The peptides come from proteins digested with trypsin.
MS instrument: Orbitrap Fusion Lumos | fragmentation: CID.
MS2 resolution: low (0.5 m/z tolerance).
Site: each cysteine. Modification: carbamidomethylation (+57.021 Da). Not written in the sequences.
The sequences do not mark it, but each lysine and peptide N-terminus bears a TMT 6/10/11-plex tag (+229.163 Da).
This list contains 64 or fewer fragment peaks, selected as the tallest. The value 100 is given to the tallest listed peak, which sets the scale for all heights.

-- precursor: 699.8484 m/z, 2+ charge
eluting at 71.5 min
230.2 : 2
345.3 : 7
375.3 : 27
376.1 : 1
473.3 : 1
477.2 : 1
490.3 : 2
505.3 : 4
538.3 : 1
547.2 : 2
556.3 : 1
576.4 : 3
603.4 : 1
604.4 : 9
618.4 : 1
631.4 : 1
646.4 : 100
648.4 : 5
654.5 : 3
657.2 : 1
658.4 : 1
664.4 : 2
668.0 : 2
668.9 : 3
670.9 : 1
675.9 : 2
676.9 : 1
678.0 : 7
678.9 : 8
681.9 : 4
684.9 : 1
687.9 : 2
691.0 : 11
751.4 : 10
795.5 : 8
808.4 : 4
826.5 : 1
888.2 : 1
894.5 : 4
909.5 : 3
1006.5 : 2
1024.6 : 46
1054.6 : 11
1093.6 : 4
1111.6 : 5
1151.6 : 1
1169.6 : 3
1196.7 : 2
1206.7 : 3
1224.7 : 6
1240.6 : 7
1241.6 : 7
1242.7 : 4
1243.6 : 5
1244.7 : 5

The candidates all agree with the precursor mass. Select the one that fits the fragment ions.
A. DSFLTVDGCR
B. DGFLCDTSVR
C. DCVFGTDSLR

The peptide is DCVFGTDSLR (C).

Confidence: confident
Fragment ions:
375.3,y3
648.4,y6
795.5,y7
894.5,y8
1054.6,y9
345.3,b1
505.3,b2
604.4,b3
751.4,b4
808.4,b5
909.5,b6
1024.6,b7
1111.6,b8
1224.7,b9
1006.5,b7-H2O
1093.6,b8-H2O
1206.7,b9-H2O
576.4,a3
691.0,prec-H2O 2+
376.1,y3 isotope